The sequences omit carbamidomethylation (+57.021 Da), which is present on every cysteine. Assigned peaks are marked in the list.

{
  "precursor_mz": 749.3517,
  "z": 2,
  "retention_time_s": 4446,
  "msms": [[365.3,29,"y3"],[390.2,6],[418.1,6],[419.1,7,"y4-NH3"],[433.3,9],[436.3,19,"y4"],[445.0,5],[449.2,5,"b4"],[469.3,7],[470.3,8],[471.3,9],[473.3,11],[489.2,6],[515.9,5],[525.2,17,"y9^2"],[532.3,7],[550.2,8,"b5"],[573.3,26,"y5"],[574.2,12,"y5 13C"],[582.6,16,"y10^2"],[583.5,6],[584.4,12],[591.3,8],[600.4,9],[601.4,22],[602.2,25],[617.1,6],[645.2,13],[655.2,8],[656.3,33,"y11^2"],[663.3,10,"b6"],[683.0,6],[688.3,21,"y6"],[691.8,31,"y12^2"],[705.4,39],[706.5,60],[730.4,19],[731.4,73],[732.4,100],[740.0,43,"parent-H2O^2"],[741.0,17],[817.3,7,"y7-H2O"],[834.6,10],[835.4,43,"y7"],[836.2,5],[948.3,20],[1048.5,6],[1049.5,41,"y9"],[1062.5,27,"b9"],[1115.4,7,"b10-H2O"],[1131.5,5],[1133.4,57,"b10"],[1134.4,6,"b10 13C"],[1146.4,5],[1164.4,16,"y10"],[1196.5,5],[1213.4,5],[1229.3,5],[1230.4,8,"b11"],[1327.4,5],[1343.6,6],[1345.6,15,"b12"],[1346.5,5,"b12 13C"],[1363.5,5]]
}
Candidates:
  DAFDTLFDHAPDK[Label:13C(6)]	99%
Chemical formula: C61[13C]6H94N16O23
Cleavages seen: 12 of 12
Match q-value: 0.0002
Precursor neutral mass: 1496.689 Da

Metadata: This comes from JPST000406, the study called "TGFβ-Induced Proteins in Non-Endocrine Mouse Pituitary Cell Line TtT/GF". Origin (species): Mus musculus. Experimental condition: strain: TtT/GF; material: cultured cells; silac mix: vehicle (light) and SB431542 TGFβ receptor I inhibitor (heavy); fraction: fraction 1. Digestion was done with trypsin. MS/MS acquired on LTQ Orbitrap. Fragment m/z values are accurate only to about 0.5.